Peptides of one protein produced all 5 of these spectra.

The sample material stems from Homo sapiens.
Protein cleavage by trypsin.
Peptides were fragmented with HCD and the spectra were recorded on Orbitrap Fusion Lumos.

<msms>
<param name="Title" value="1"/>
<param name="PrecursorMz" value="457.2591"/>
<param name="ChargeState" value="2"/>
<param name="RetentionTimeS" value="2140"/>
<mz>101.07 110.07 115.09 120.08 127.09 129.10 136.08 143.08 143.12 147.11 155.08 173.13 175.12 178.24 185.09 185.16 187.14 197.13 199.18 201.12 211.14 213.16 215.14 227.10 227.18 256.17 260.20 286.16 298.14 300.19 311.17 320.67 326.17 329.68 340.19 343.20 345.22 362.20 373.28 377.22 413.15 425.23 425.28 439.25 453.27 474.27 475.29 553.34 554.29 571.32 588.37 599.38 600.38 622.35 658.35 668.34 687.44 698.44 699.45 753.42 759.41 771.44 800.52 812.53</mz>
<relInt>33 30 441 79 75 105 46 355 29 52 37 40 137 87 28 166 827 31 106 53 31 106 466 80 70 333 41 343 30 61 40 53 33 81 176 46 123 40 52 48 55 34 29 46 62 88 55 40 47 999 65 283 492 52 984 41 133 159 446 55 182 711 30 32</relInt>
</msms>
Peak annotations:
mz,ion
175.12,y1
345.22,y3
474.27,y4
571.32,y5
286.16,y5 2+
658.35,y6
329.68,y6 2+
771.44,y7
143.08,b1
256.17,b2
343.20,b3
554.29,y5-NH3
320.67,y6-H2O 2+
753.42,y7-H2O
377.22,y7-H2O 2+
115.09,a1
173.13,internal LS-CO
185.09,internal SP
201.12,internal LS
227.10,internal PE
298.14,internal PEA
Suggested sequence: (carb)-VLSPEAVR
Chance of being right: 85%

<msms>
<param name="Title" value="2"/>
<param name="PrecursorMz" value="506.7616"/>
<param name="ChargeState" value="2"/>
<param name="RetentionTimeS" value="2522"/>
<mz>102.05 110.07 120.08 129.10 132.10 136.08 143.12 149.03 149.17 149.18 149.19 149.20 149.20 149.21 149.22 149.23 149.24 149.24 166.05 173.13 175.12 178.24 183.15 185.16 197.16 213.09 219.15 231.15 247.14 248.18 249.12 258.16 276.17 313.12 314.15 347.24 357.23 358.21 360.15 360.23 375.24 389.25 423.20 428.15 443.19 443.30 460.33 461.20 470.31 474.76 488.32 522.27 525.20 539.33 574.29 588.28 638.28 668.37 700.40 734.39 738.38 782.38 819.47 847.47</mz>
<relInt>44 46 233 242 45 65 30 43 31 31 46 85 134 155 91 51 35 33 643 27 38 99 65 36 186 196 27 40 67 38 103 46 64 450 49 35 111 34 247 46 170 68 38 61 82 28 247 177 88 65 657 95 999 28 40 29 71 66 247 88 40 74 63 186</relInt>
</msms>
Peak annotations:
mz,ion
166.05,y1
313.12,y2
428.15,y3
525.20,y4
638.28,y5
276.17,b2
375.24,b3
488.32,b4
700.40,b6
847.47,b7
102.05,y1-CH4SO
249.12,y2-CH4SO
461.20,y4-CH4SO
574.29,y5-CH4SO
258.16,b2-H2O
357.23,b3-H2O
358.21,b3-NH3
470.31,b4-H2O
248.18,a2
347.24,a3
460.33,a4
819.47,a7
474.76,precursor-CH4SO 2+
213.09,internal PD
219.15,internal FV-CO
247.14,internal FV
360.15,internal PDF
360.23,internal FVI
120.08,immonium F
Suggested sequence: KFVIPDFM(ox)
Chance of being right: 99%

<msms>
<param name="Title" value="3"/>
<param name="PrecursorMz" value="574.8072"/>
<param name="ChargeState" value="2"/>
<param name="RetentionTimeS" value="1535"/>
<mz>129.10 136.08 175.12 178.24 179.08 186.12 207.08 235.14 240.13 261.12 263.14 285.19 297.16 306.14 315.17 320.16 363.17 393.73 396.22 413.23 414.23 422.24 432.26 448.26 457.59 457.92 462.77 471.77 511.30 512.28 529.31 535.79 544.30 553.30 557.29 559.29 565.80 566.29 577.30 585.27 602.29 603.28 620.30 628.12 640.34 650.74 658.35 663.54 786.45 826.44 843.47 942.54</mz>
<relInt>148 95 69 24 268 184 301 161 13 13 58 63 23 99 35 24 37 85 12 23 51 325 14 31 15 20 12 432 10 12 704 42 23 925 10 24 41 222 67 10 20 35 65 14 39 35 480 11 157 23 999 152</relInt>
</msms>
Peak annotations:
mz,ion
175.12,y1
432.26,y4
529.31,y5
658.35,y6
786.45,y7
393.73,y7 2+
843.47,y8
422.24,y8 2+
942.54,y9
471.77,y9 2+
207.08,b1
306.14,b2
363.17,b3
620.30,b5
511.30,y5-H2O
512.28,y5-NH3
640.34,y6-H2O
826.44,y8-NH3
413.23,y8-H2O 2+
462.77,y9-H2O 2+
602.29,b5-H2O
603.28,b5-NH3
179.08,a1
565.80,precursor-H2O 2+
566.29,precursor-NH3 2+
186.12,internal GK
285.19,internal VGK
297.16,internal GKE-H2O
315.17,internal GKE
414.23,internal VGKE
136.08,immonium Y
Suggested sequence: (carb)-YVGKEPSGLR
Chance of being right: 85%

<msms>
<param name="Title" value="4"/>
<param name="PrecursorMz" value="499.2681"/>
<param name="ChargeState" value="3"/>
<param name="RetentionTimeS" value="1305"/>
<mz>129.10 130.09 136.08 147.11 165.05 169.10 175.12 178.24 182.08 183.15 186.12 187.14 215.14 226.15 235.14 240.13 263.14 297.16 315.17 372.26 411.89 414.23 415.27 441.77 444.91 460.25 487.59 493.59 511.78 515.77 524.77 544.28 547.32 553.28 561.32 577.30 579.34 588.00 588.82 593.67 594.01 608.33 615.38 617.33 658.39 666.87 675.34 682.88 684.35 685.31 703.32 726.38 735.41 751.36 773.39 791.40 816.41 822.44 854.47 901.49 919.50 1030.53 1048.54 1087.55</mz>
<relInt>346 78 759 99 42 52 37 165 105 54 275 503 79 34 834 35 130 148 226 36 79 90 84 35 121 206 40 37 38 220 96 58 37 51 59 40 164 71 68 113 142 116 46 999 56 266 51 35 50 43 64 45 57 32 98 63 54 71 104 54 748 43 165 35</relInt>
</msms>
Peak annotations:
mz,ion
147.11,y1
735.41,y6
822.44,y7
919.50,y8
460.25,y8 2+
1048.54,y9
524.77,y9 2+
588.82,y10 2+
617.33,y11 2+
411.89,y11 3+
666.87,y12 2+
444.91,y12 3+
263.14,b2
577.30,b5
675.34,b12 2+
129.10,y1-H2O
130.09,y1-NH3
901.49,y8-H2O
1030.53,y9-H2O
515.77,y9-H2O 2+
608.33,y11-H2O 2+
235.14,a2
493.59,precursor-NH3 3+
186.12,internal GK
297.16,internal GKE-H2O
315.17,internal GKE
414.23,internal VGKE
136.08,immonium Y
Suggested sequence: YVGKEPSGLRFN(deam)K
Chance of being right: 90%

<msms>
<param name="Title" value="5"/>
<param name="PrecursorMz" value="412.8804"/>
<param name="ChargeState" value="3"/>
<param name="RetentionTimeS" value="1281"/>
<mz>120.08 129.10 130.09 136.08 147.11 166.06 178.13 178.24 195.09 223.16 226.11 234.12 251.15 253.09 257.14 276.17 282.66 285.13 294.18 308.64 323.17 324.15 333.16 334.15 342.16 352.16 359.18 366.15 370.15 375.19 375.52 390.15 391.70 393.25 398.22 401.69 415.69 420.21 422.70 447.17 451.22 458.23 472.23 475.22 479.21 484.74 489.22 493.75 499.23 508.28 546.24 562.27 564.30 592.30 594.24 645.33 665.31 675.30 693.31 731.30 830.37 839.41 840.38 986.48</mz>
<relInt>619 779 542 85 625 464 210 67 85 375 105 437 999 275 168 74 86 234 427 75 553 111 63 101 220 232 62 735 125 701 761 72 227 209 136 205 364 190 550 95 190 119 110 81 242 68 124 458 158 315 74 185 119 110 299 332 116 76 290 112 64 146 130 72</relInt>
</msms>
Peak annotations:
mz,ion
147.11,y1
294.18,y2
393.25,y3
508.28,y4
645.33,y5
323.17,y5 2+
391.70,y6 2+
839.41,y7
420.21,y7 2+
986.48,y8
493.75,y8 2+
562.27,y9 2+
375.19,y9 3+
251.15,b2
398.22,b3
592.30,b5
422.70,b7 2+
472.23,b8 2+
129.10,y1-H2O
130.09,y1-NH3
276.17,y2-H2O
484.74,y8-H2O 2+
223.16,a2
564.30,a5
195.09,internal GH
253.09,internal HD
257.14,internal HF-CO
285.13,internal HF
342.16,internal HFG
352.16,internal HDV
390.15,internal HHD
447.17,internal GHHD
479.21,internal HFGH
489.22,internal HHDV
499.23,internal HDVF
120.08,immonium F
375.52,y9 3+ 13C
Suggested sequence: LHFGHHDVFK
Chance of being right: 99%

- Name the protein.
  Glutaminase kidney isoform, mitochondrial (GLS, O94925).

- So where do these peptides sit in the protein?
  KFVIPDFM (218-225), YVGKEPSGLR (308-317), YVGKEPSGLRFNK (308-320), VLSPEAVR (447-454), LHFGHHDVFK (628-637).

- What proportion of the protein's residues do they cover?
  covered=39; length=669 residues; coverage=6%